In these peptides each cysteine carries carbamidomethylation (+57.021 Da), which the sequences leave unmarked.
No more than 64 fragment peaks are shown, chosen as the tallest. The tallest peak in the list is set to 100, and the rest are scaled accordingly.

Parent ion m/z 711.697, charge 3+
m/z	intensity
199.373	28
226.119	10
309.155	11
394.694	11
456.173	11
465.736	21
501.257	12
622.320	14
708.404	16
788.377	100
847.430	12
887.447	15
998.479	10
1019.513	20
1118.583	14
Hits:
* KGSVYSPQTAVQVPENDSVK | 90%
Monoisotopic mass: 2132.0750 Da | Intensity explained: 82% | Bond coverage: 6 of 19 | Protein match: Junctional adhesion molecule A (F11r, Q9JHY1) | Location: 27-46 | Specificity: one end was not made by the enzyme
Peak identities: [(226.119, "int. PQ"), (394.694, "y7^2"), (456.173, "int. PEND"), (465.736, "b9-H2O^2"), (501.257, "b10-H2O^2"), (622.320, "b6"), (788.377, "y7"), (847.430, "b8"), (887.447, "y8"), (998.479, "y9-NH3"), (1019.513, "b10"), (1118.583, "b11")]

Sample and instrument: Taxon: Rattus norvegicus. Experimental condition: method: nanoLC-MS/MS, data-dependent acquisition, label-free. Enzyme used for proteolysis: trypsin.